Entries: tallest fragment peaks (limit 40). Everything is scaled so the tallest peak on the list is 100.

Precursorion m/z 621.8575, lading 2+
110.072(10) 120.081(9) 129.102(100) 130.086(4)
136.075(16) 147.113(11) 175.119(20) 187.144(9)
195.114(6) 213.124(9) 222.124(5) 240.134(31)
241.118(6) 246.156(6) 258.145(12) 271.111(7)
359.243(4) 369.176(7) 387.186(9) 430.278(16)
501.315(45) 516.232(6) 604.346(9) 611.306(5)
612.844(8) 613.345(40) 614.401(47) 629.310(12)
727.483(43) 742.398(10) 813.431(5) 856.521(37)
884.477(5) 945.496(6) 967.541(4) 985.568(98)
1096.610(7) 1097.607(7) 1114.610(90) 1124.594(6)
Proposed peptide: KEEELLAALAR
Probability correct: 99%
Elemental formula: C54H95N15O18 | Backbone bonds with an ion: 10 of 10 | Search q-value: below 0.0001 | Precursor neutral mass: 1241.700 Da | Order not fixed by the main ion series: none
Labelled peaks: 985.57 [y9+], 1114.61 [y10+], 614.40 [y6+], 501.32 [y5+], 727.48 [y7+], 613.35 [precursor-NH3++], 856.52 [y8+], 240.13 [b2-H2O+], 175.12 [y1+], 430.28 [y4+], 629.31 [b5+], 258.15 [b2+], 742.40 [b6+], 387.19 [b3+], 612.84 [precursor-H2O++], 1097.61 [y10-H2O+ isotope], 1096.61 [y10-H2O+], 369.18 [b3-H2O+], 241.12 [b2-NH3+], 516.23 [b4+], 246.16 [y2+], 611.31 [b5-H2O+], 884.48 [b8+], 813.43 [b7+], 359.24 [y3+]

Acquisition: The biological material was derived from Scophthalmus maximus. Sample conditions: material: liver lipid droplets; time: 48 hours post-injection; treatment: PBS injection (control). Protein cleavage by trypsin. MS2 spectra: HCD, acquired on Q Exactive HF.